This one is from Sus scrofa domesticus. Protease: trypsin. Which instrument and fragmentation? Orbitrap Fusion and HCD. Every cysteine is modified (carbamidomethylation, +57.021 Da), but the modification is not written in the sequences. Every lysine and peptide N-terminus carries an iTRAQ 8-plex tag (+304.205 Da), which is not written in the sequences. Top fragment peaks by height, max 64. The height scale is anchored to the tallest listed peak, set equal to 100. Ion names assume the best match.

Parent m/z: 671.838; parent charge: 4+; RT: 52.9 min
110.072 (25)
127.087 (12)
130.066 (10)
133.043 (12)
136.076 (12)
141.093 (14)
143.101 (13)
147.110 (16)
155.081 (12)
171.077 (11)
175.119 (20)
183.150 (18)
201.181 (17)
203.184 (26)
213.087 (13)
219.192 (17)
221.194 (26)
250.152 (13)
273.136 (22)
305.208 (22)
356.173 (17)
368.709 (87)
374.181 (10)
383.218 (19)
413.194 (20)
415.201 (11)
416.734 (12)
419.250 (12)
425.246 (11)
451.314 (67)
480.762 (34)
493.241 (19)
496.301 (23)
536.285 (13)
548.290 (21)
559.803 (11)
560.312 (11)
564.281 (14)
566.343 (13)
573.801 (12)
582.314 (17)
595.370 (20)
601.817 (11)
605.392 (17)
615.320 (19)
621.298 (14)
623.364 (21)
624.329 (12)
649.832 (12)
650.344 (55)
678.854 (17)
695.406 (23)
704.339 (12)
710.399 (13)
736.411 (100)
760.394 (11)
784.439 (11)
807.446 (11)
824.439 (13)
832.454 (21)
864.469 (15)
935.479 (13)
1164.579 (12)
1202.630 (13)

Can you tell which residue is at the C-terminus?
R, that is, arginine.

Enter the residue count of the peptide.
A total of 19 residues.

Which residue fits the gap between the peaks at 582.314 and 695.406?
They sit 113.092 apart, and that matches leucine or isoleucine (L/I) (residue mass 113.084).

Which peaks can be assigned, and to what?
y1 +R = 175.119, y3 +HA = 383.218, y4 +I = 496.301, y5 +V = 595.370, y6 +D = 710.399, y7 +N = 824.439, y10 +PDQ = 1164.579, b1 +N = 419.250, b2 +Y = 582.314, b3 +L = 695.406, b4 +H = 832.454, b4++ = 416.734, b5++ +Q = 480.762, b6++ +W = 573.801, b7++ +T = 624.329, b8++ +C = 704.339, y8-NH3 = 935.479, b7-H2O++ = 615.320, Imm-H = 110.072, Imm-C(cam) = 133.043, Imm-Y = 136.076

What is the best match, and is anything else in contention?
NYLHQWTCLPDQNDVIHAR (0.99)

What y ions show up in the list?
y1, y3, y4, y5, y6, y7 and y10.